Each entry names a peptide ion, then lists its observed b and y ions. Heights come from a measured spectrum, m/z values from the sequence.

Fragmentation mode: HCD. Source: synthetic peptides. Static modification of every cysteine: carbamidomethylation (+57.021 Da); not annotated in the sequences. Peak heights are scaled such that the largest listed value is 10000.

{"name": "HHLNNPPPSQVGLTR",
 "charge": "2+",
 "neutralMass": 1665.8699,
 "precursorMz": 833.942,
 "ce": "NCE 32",
 "MZ": [175.119,275.125,388.209,502.252,616.295,713.348,765.413,857.484,954.537,1051.589,1165.632,1279.675,1392.759],
 "ab": [600,6899,1300,900,3501,600,2700,600,2400,10000,1600,3401,5298],
 "ion": ["y1","b2","b3","b4","b5","b6","y14++","y8","y9","y10","y11","y12","y13"]}

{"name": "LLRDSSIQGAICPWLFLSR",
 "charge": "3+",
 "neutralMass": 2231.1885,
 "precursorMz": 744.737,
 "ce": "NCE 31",
 "MZ": [175.119,227.175,262.151,375.235,383.277,411.237,457.259,459.763,485.769,498.303,521.288,522.303,539.779,577.830,585.336,635.388,657.845,672.367,785.452,799.411,821.467,913.510,918.520,929.488,970.532,986.030,1041.569,1078.550,1154.653,1191.634,1262.671,1314.683,1319.693],
 "ab": [1000,200,500,700,200,200,900,1899,2000,200,1500,2200,1899,200,200,1600,100,1000,1600,100,1400,1300,10000,300,1100,200,4399,5698,2100,1600,200,700,800],
 "ion": ["y1","b2","y2","y3","b3","y6++","b8++","y7++","b9++","b4","b10++","y4","y8++","b11++","b5","y5","b12++","b6","b7","b14++","y6","b8","y7","b16++","b9","b17++","b10","y8","b11","y9","y10","b12","y11"]}

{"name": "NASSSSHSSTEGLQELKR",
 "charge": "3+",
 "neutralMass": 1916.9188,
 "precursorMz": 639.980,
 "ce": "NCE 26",
 "MZ": [175.119,186.087,273.119,416.298,422.256,545.341,624.333,673.399,692.863,736.379,779.895,823.411,843.505,866.927,902.445,1132.450],
 "ab": [385,2115,385,192,385,385,385,769,769,961,1346,3269,385,10000,961,192],
 "ion": ["y1","b2","b3","y3","y7++","y4","y11++","y5","y12++","y13++","y14++","y15++","y7","y16++","y17++","b12"]}

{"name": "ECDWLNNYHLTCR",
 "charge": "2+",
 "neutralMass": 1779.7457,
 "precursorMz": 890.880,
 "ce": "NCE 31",
 "MZ": [175.119,290.081,335.150,405.107,436.197,482.227,539.248,549.281,591.187,595.790,686.340,688.830,704.271,746.344,818.314,849.404,963.447,1077.489,1190.573,1232.479,1376.653,1491.680],
 "ab": [1801,1500,1500,3401,4500,400,1300,4700,1000,800,5498,1400,700,500,300,3899,4299,10000,6401,300,1700,1500],
 "ion": ["y1","b2","y2","b3","y3","y7++","y8++","y4","b4","y9++","y5","y10++","b5","y11++","b6","y6","y7","y8","y9","b9","y10","y11"]}

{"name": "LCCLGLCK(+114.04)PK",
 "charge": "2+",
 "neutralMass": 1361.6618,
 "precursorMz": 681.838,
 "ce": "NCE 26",
 "MZ": [244.166,274.122,434.153,486.303,545.281,604.258,625.296,646.334,759.418,816.440,929.524,1089.554,1119.511],
 "ab": [2300,4600,3201,1400,1300,800,4700,2400,1700,9399,5200,10000,1700],
 "ion": ["y2","b2","b3","y3","y8++","b5","y9++","y4","y5","y6","y7","y8","b8"]}

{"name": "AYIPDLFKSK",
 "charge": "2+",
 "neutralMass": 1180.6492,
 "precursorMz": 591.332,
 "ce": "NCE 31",
 "MZ": [147.113,234.145,235.108,348.192,362.240,417.740,445.245,474.282,509.308,560.271,622.392,673.356,737.419,834.472,947.556],
 "ab": [1200,200,5498,400,500,2500,500,600,500,600,900,500,600,10000,900],
 "ion": ["y1","y2","b2","b3","y3","y7++","b4","y8++","y4","b5","y5","b6","y6","y7","y8"]}

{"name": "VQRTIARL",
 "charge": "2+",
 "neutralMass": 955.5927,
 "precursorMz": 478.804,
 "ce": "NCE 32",
 "MZ": [132.102,228.134,288.203,299.687,359.240,365.240,384.235,413.256,429.269,472.324,573.372,598.367,669.404,729.473],
 "ab": [3975,5259,1154,1025,2949,1794,3589,10000,2307,3206,9102,4487,8335,897],
 "ion": ["y1","b2","y2","b5++","y3","y6++","b3","b7++","y7++","y4","y5","b5","b6","y6"]}